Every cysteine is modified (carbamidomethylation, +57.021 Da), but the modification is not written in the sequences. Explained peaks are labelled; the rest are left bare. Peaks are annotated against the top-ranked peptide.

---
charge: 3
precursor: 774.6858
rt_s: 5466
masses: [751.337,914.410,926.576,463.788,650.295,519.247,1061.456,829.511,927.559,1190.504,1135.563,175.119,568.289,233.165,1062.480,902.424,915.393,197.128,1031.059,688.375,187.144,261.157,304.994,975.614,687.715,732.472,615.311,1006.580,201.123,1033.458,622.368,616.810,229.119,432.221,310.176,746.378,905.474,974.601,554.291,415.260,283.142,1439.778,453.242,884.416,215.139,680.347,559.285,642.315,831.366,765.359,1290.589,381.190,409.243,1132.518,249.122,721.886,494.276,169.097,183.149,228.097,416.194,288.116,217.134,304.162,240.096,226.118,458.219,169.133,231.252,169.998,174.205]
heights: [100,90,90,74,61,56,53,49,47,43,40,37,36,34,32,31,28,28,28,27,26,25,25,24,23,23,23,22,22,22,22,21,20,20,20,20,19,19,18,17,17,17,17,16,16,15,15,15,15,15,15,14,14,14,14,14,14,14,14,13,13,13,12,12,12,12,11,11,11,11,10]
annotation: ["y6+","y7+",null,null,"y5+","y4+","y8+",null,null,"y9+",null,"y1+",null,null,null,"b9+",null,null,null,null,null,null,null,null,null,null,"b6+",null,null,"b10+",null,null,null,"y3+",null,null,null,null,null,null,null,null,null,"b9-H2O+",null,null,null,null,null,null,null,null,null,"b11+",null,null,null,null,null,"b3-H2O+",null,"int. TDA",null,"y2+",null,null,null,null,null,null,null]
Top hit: SSAQQLTDAMVEFYTMSQER
Confidence in the match: 99%
Mods: none; Elemental formula: C97H152N26O36S2; Monoisotopic mass: 2321.0304 Da; Cleavages seen: 12 of 19

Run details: Protease for the digest: trypsin. Instrument: Q Exactive HF-X (fragmentation by HCD).